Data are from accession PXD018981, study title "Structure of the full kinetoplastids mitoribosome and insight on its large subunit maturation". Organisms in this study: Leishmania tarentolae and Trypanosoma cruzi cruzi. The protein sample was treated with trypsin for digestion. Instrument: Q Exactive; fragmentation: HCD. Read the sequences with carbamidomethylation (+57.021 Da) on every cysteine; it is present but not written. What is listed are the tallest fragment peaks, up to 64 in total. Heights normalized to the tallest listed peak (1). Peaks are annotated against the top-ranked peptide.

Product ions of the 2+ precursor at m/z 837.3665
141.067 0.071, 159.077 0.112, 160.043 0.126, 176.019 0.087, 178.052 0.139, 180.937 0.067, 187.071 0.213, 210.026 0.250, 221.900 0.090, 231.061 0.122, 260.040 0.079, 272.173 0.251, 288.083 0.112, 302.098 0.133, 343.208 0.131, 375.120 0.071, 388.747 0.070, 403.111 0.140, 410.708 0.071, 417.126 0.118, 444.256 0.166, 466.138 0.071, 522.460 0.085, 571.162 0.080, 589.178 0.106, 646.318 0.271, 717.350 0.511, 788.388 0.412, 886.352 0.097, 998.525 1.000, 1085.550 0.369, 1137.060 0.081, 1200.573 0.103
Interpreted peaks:
159.08,a2
187.07,b2
231.06,int DD
272.17,y2
288.08,int DDG
302.10,b3
343.21,y3
403.11,int DDDG
417.13,b4
444.26,y4
571.16,b6-H2O
589.18,b6
646.32,y6
717.35,y7
788.39,y8
886.35,b9
998.53,y10
1085.55,y11
1200.57,y12
Best match: ADDDGDSPLAASDTAPR
Est. probability: 0.99
Alternative assignments: none in contention
Mods: none | Molecular formula: C66H104N20O31 | Mass error: +0.5 ppm | Matched intensity: 77% | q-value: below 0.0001 | From protein: Uncharacterized protein (LtaPh_1310700, A0A640KGW1) | Position in protein: 263-279 | Organism: Leishmania tarentolae | Residues whose order the peaks leave open: A1-D2, P8-L9, S12-D13, P16-R17